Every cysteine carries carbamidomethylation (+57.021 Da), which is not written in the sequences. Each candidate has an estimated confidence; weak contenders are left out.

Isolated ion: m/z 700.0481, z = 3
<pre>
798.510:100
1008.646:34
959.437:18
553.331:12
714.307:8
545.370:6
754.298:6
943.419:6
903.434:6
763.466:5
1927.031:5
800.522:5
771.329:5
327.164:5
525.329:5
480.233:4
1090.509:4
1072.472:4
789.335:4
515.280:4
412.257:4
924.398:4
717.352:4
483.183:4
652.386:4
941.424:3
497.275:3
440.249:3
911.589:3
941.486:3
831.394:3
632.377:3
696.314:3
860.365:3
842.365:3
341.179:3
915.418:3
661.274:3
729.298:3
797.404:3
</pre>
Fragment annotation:
545.370 y5
798.510 y8
911.589 y9
1008.646 y10
515.280 b6
717.352 b8
831.394 b9
959.437 b11
497.275 b6-H2O
941.424 b11-H2O
1072.472 b12-H2O
440.249 internal-PGVSV
553.331 internal-PGVSVL
Best match: AVSGTVSDNAGMPLPGVSVLVK
Match probability: 90%
Mods: none; Formula: C91H156N24O30S; Theoretical neutral mass: 2097.1140 Da; Intensity explained: 64%; Bond coverage: 8 of 21; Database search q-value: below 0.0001; Neutral mass: 2097.122 Da

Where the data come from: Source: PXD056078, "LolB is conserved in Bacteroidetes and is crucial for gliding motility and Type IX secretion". Sample organism: Flavobacterium johnsoniae. Proteins were digested with trypsin. Source instrument: timsTOF Pro.